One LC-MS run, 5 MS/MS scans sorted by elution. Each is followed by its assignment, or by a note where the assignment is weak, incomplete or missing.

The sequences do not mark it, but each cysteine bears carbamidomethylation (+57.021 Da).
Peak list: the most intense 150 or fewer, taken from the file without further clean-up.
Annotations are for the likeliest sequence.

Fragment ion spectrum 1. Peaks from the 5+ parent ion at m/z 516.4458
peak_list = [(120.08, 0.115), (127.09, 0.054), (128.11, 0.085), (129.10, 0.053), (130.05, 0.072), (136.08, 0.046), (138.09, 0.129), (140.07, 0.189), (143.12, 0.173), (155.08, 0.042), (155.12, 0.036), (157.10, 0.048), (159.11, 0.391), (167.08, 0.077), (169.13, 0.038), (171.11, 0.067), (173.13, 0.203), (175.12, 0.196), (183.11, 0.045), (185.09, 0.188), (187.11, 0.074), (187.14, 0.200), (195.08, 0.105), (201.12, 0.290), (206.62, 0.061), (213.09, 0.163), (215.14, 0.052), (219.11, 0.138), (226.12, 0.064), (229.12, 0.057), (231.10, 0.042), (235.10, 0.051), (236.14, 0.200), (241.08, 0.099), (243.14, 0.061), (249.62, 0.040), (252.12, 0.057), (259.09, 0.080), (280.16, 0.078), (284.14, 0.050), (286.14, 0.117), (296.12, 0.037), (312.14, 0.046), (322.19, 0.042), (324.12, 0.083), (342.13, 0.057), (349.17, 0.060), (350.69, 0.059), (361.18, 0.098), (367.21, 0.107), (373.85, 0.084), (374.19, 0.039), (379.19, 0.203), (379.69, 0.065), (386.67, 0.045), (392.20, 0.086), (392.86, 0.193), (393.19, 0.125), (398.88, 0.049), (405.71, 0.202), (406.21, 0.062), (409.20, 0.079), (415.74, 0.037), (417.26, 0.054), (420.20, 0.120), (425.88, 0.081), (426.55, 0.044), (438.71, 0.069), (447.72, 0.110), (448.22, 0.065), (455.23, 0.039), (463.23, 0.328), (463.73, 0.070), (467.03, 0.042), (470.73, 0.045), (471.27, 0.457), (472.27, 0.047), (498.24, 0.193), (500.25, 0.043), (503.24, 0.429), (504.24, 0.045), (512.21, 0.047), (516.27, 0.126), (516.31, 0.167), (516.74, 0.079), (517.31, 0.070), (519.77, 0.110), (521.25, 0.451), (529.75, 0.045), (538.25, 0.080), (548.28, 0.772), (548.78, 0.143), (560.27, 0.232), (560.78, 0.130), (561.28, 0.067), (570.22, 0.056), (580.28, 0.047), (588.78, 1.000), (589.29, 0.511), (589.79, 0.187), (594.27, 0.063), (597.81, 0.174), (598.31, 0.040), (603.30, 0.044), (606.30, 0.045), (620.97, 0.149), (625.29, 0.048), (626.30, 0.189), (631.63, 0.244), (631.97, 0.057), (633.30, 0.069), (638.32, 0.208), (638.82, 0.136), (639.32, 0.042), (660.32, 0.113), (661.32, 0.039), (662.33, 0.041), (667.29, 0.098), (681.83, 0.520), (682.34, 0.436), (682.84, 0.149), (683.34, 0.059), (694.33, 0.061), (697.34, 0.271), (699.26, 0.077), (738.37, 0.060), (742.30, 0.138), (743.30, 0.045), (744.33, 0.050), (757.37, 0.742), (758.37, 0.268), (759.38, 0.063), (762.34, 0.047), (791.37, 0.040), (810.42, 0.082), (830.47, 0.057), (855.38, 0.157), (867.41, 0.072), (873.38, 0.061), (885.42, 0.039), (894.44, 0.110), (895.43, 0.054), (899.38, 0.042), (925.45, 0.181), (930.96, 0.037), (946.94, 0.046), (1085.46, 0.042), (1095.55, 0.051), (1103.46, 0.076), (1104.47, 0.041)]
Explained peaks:
120.08: imm(F)
175.12: y1
185.09: a2
195.08: b2-H2O
213.09: b2
322.19: y2
324.12: b3-H2O
342.13: b3
373.85: y10 3+
374.19: y10 3+ M+1
379.19: y7 2+
379.69: y7 2+ M+1
392.86: y11 3+
393.19: y11 3+ M+1
420.20: int. GPQH
425.88: y12 3+
438.71: y8-H2O 2+
447.72: y8 2+
448.22: y20 5+
503.24: y9-NH3 2+
560.27: y10 2+
560.78: y10 2+ M+1
561.28: y10 2+ M+2
588.78: y11 2+
589.29: y11 2+ M+1
589.79: y11 2+ M+2
603.30: y5
638.32: y12 2+
638.82: y12 2+ M+1
639.32: y12 2+ M+2
660.32: y6
661.32: y6 M+1
681.83: y13 2+
682.34: y13 2+ M+1
682.84: y13 2+ M+2
683.34: y13 2+ M+3
738.37: y14 2+
742.30: b6
743.30: b6 M+1
757.37: y7
758.37: y7 M+1
759.38: y7 M+2
855.38: b7
894.44: y8
895.43: y8 M+1
1085.46: b9-H2O
1103.46: b9
1104.47: b9 M+1
Candidate sequences:
1) ET[-18.0106]EEDRLM[+15.9949]TLSVGPQHPGSGHFR	weak
2) E[-18.0106]TEEDRLM[+15.9949]TLSVGPQHPGSGHFR	very weak
3) ETE[-18.0106]EDRLM[+15.9949]TLSVGPQHPGSGHFR	very weak
Positional isomers that this scan does not fully resolve.
Measured neutral mass: 2577.193 Da

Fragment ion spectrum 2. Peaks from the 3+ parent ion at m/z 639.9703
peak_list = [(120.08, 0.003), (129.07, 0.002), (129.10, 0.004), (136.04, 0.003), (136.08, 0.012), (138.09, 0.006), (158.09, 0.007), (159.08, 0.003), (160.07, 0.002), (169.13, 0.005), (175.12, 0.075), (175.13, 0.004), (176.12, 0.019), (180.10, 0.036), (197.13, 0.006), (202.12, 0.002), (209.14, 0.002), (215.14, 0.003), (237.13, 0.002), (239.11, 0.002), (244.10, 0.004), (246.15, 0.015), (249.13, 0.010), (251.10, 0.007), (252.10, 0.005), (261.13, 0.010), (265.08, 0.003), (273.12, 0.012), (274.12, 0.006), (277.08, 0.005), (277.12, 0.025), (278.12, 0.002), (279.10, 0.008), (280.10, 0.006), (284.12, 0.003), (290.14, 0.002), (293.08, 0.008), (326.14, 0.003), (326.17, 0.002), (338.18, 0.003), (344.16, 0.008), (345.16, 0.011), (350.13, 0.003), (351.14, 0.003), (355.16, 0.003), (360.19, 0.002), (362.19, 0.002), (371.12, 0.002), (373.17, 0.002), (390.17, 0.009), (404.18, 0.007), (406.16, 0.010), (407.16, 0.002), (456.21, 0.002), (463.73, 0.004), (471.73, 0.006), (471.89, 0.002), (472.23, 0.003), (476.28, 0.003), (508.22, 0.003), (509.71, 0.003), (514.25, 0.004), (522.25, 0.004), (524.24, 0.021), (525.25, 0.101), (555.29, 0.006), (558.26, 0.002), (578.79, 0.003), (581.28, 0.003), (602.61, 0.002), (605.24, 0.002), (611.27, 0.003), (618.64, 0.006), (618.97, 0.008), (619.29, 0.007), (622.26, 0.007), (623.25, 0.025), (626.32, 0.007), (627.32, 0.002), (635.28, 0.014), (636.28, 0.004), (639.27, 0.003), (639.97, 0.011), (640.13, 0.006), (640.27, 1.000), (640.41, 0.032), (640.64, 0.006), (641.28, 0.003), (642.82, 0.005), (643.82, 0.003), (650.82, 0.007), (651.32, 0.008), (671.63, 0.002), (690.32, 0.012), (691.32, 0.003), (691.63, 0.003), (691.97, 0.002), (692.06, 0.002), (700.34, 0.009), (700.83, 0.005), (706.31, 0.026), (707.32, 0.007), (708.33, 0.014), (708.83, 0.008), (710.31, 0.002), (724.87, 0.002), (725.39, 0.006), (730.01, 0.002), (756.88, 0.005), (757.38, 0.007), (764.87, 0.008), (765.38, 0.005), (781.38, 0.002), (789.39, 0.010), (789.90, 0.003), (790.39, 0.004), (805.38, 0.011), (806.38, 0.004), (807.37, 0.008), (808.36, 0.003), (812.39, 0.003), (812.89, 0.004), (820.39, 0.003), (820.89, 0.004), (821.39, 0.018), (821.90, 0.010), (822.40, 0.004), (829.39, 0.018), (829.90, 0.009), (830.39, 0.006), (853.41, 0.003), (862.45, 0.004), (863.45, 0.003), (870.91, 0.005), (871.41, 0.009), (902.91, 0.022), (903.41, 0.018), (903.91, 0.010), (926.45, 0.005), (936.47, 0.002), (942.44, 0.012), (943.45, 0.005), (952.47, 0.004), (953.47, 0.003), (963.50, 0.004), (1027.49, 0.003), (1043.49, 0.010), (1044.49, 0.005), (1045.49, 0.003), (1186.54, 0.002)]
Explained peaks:
158.09: y1-NH3
175.12: y1
176.12: y1 M+1
197.13: b2-CH4SO
246.15: y2
261.13: b2
326.17: b3-CH4SO
338.18: int. THV
373.17: int. LDGS
390.17: b3
471.73: y8 2+
472.23: y8 2+ M+1
522.25: y9 2+
578.79: y10 2+
618.64: parent-CH4SO 3+
618.97: parent-CH4SO 3+ M+1
635.28: y5
636.28: y5 M+1
639.97: parent 3+
650.82: y12 2+
651.32: y12 2+ M+1
706.31: y6
707.32: y6 M+1
708.33: y13 2+
708.83: y13 2+ M+1
764.87: y14 2+
765.38: y14 2+ M+1
805.38: y7
806.38: y7 M+1
820.39: y15-H2O 2+
829.39: y15 2+
829.90: y15 2+ M+1
830.39: y15 2+ M+2
870.91: y16-CH4SO 2+
871.41: y16-CH4SO 2+ M+1
902.91: y16 2+
903.41: y16 2+ M+1
903.91: y16 2+ M+2
942.44: y8
943.45: y8 M+1
1043.49: y9
1044.49: y9 M+1
1045.49: y9 M+2
Candidate sequences:
1) IM[+15.9949]ELDGSITHVAPM[+31.9898]EAR	strong
PTMs: oxidation on M2 and dioxidation on M14 | Calculated mass: 1916.8972 Da | Bonds covered: 13 of 16 | Taxon: Nitrososphaera viennensis | Measured neutral mass: 1916.889 Da | Order taken from the database: G6-S7, P13-E15

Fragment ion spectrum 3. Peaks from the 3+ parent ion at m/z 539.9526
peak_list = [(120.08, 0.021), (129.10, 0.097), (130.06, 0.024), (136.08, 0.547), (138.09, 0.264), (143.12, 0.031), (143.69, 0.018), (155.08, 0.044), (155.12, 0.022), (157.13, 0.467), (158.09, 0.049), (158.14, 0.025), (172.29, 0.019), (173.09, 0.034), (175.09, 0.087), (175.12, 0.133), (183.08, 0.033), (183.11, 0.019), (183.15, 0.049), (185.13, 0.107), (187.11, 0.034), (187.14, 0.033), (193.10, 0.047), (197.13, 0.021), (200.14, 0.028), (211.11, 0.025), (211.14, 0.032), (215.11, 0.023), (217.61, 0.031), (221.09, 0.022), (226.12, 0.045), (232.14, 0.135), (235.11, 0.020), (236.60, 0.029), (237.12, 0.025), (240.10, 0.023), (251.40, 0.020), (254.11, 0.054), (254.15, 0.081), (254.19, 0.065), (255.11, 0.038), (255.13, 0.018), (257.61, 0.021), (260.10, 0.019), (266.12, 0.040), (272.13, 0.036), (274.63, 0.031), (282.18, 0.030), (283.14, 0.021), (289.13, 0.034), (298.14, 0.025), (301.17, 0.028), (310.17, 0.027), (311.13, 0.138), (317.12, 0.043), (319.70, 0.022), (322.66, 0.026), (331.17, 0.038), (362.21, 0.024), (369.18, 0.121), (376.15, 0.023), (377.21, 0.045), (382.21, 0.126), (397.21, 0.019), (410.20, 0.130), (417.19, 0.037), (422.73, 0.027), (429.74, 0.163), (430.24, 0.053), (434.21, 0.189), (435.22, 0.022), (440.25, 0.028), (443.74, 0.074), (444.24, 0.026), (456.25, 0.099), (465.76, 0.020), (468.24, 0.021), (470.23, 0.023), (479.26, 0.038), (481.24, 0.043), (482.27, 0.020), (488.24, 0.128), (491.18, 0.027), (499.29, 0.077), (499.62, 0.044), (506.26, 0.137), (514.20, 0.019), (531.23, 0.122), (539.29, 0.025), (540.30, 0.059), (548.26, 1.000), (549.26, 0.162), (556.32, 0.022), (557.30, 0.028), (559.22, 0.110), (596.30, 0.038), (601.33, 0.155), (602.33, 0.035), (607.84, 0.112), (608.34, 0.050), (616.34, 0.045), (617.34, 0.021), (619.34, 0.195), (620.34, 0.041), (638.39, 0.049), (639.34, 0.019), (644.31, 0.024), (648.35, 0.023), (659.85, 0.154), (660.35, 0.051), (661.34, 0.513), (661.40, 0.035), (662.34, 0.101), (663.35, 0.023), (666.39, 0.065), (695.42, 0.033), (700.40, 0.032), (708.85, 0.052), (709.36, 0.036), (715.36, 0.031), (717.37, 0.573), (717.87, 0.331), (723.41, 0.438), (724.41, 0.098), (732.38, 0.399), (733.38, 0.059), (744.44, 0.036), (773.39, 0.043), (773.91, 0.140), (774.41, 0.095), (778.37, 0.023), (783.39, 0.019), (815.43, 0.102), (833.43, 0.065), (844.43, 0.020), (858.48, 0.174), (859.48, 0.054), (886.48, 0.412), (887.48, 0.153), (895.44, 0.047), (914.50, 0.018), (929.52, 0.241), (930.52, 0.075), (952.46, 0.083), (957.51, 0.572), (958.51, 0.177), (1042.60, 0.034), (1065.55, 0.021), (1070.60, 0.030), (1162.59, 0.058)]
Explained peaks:
136.08: imm(Y)
157.13: a2
158.09: y1-NH3
158.14: a2 M+1
175.12: y1
183.15: int. PL-CO
185.13: b2
193.10: int. GY-CO
211.14: int. PL
215.11: y2-NH3
217.61: y3 2+
221.09: int. GY
232.14: y2
235.11: int. YA
260.10: int. W[+15.9949]G
266.12: y4-NH3 2+
272.13: int. DR
274.63: y4 2+
289.13: int. NW[+15.9949]-CO
317.12: int. NW[+15.9949]
322.66: y5-NH3 2+
331.17: y5 2+
362.21: b7 2+
417.19: y3-NH3
434.21: y3
435.22: y3 M+1
443.74: b8 2+
444.24: b8 2+ M+1
456.25: b4
479.26: b9 2+
482.27: int. LDRP
531.23: y4-NH3
548.26: y4
549.26: y4 M+1
638.39: a6
644.31: y5-NH3
659.85: y11 2+
660.35: y11 2+ M+1
661.34: y5
662.34: y5 M+1
663.35: y5 M+2
666.39: b6
695.42: a7
708.85: y12-NH3 2+
709.36: y12-NH3 2+ M+1
717.37: y12 2+
717.87: y12 2+ M+1
723.41: b7
724.41: b7 M+1
732.38: y6
733.38: y6 M+1
773.91: y13 2+
774.41: y13 2+ M+1
858.48: a8
859.48: a8 M+1
886.48: b8
887.48: b8 M+1
895.44: y7
929.52: a9
930.52: a9 M+1
952.46: y8
957.51: b9
958.51: b9 M+1
1042.60: a10
1065.55: y9
1070.60: b10
1162.59: y10
Candidate sequences:
1) ALDRPLGYAINW[+15.9949]GR	strong
PTMs: oxidation on W12 | Calculated mass: 1616.8423 Da | Bonds covered: 13 of 13 | Taxon: Nitrososphaera viennensis | Measured neutral mass: 1616.836 Da | Order taken from the database: none

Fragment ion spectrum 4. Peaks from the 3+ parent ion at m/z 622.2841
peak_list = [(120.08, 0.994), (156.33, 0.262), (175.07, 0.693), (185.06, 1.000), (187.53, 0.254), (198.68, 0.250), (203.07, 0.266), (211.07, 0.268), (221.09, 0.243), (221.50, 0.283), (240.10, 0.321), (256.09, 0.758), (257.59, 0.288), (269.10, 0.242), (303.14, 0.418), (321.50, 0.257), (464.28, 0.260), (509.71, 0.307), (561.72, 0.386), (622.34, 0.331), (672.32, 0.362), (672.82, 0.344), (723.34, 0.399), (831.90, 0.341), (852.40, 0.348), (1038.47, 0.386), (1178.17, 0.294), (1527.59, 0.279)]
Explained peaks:
120.08: imm(F)
175.07: a2
185.06: b2-H2O
203.07: b2
256.09: b3-H2O
303.14: y2
672.32: y10 2+
672.82: y10 2+ M+1
831.90: y13 2+
852.40: y6
1038.47: y7
Candidate sequences:
1) DSAFTPAHWWLYSHF	strong
PTMs: none | Calculated mass: 1863.8369 Da | Bonds covered: 5 of 14 | Measured neutral mass: 1863.830 Da | Specificity: one end was not made by the enzyme | Order taken from the database: D1-S2, A3-T5, P6-H8, W10-S13, H14-F15

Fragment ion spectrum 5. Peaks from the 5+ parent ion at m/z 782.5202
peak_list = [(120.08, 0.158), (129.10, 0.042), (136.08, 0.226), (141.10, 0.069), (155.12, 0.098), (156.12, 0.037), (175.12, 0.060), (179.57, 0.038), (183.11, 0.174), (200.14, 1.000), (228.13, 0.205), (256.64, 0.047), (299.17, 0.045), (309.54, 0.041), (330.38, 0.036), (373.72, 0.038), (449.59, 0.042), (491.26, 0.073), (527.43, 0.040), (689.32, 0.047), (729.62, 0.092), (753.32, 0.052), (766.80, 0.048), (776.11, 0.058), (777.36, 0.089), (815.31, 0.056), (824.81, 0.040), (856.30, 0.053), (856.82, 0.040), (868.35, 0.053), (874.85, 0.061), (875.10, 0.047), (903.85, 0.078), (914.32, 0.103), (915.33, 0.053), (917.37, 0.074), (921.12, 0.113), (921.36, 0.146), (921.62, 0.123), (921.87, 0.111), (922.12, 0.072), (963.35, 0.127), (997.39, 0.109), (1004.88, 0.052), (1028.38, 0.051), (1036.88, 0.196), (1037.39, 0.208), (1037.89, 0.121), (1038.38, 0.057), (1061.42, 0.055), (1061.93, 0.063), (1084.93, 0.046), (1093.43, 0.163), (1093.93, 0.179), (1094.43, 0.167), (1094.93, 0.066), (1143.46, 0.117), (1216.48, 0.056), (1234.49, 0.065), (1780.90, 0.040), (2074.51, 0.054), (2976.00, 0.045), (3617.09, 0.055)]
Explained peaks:
120.08: imm(F)
136.08: imm(Y)
175.12: y1
200.14: a2
228.13: b2
299.17: b3
491.26: y5
689.32: y7-CH4SO
753.32: y7
856.30: y15 2+
868.35: y8
963.35: y17 2+
997.39: y9
1028.38: y18-NH3 2+
1036.88: y18 2+
1037.39: y18 2+ M+1
1037.89: y18 2+ M+2
1038.38: y18 2+ M+3
1093.43: y19 2+
1093.93: y19 2+ M+1
1094.43: y19 2+ M+2
1094.93: y19 2+ M+3
Candidate sequences:
1) NIADSKNDNGTDSEYVIFVDDVEDFAEDDM[+15.9949]GSATR plus a calcium ion in place of two protons (+37.947 Da), site not determined	weak
Measured neutral mass: 3907.565 Da

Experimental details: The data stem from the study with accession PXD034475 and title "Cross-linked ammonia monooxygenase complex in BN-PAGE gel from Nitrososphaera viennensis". The sample material stems from Nitrososphaera viennensis EN76. Recorded for this sample: strain: EN76; material: membrane protein complex (ammonia monooxygenase band); treatment: DSSO cross-linking; medium: freshwater medium with ammonium chloride and pyruvate, continuous culture; extract: DDM membrane extract, BN-PAGE band 7. Cleavage enzyme: trypsin. The measurements used Q Exactive HF as the mass spectrometer and HCD for fragmentation.